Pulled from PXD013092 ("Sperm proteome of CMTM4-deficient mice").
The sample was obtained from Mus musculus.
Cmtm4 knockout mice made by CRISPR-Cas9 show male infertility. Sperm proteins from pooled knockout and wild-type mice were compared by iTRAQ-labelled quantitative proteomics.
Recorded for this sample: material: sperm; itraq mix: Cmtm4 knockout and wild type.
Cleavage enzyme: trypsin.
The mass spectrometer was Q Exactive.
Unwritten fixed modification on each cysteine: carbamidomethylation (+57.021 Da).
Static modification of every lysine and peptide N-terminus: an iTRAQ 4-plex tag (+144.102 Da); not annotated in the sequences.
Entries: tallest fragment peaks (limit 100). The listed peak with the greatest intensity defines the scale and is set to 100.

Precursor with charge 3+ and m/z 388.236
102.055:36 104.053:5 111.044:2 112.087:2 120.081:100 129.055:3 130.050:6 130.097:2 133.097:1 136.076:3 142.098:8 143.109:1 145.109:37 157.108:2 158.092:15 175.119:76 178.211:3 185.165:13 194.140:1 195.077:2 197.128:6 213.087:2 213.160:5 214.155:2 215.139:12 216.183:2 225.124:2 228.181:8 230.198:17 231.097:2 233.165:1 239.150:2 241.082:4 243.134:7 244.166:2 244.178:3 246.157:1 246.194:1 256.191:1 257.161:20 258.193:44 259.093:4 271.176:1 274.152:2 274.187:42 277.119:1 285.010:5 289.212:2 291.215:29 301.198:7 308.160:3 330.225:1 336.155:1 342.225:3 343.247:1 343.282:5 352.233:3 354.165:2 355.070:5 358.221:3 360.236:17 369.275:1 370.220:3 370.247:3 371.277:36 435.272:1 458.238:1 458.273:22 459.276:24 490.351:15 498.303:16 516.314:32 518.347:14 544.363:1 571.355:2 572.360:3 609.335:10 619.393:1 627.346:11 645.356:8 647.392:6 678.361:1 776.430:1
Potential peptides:
1. LLFEELVR (99%)
Modifications: only the fixed ones; Formula: C52[13C]3H91N12[15N]O14; Matched intensity: 73%; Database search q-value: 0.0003; Observed mass: 1161.686 Da; Order taken from the database: none
Fragment annotation: immonium E at 102.055 | immonium R-NH3 at 112.087 | immonium F at 120.081 | cleaved tag at 145.109 | y1-H2O at 157.108 | y1-NH3 at 158.092 | y1 at 175.119 | LV-CO internal at 185.165 | y3++ at 194.140 | LV internal at 213.160 | EL-CO internal at 215.139 | EL-H2O internal at 225.124 | a1 at 230.198 | EE-CO internal at 231.097 | EE-H2O internal at 241.082 | EL internal at 243.134 | y2-NH3 at 257.161 | b1 at 258.193 | EE internal at 259.093 | y2 at 274.187 | FE internal at 277.119 | a2 at 343.282 | y3-NH3 at 370.247 | b2 at 371.277 | a3 at 490.351 | y4-H2O at 498.303 | y4 at 516.314 | b3 at 518.347 | a4 at 619.393 | y5-H2O at 627.346 | y5 at 645.356 | b4 at 647.392 | b5 at 776.430